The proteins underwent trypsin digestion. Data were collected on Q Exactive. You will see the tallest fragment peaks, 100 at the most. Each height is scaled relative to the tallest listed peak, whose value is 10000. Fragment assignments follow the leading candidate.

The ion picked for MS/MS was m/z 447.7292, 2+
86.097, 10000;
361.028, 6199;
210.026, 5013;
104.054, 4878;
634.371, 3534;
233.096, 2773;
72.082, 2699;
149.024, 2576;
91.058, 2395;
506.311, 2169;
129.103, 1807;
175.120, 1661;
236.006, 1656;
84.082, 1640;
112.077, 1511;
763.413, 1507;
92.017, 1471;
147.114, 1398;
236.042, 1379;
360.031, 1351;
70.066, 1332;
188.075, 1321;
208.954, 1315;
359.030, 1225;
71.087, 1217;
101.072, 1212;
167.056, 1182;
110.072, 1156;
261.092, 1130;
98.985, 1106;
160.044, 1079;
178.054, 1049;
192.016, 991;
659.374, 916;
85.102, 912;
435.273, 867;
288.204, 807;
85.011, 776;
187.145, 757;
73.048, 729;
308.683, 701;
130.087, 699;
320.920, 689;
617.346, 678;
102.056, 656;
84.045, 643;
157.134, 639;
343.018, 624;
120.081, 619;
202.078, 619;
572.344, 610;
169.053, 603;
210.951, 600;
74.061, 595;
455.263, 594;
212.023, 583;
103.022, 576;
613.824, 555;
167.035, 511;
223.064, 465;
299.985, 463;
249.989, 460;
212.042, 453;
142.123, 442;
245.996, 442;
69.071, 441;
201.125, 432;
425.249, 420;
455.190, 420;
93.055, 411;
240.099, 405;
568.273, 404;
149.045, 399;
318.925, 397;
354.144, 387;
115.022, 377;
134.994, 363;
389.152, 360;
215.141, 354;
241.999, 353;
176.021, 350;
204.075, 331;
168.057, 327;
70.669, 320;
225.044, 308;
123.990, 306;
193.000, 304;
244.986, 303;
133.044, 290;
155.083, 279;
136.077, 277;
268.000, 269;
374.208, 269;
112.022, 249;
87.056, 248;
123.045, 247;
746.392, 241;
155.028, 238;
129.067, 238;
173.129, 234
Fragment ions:
86.097: Imm-L/I
104.054: Imm-M
634.371: y5+
233.096: a2+
506.311: y4+
175.120: y1+
763.413: y6+
101.072: Imm-Q
261.092: b2+
435.273: y3+
288.204: y2+
617.346: y5-NH3+
102.056: Imm-E
84.045: Imm-E-H2O
120.081: Imm-F
389.152: b3+
746.392: y6-NH3+
Plausible peptides:
* MEQAFLR, probability 0.99
PTMs: none
Share of listed intensity explained: 32%
Backbone bonds with an ion: 6 of 6
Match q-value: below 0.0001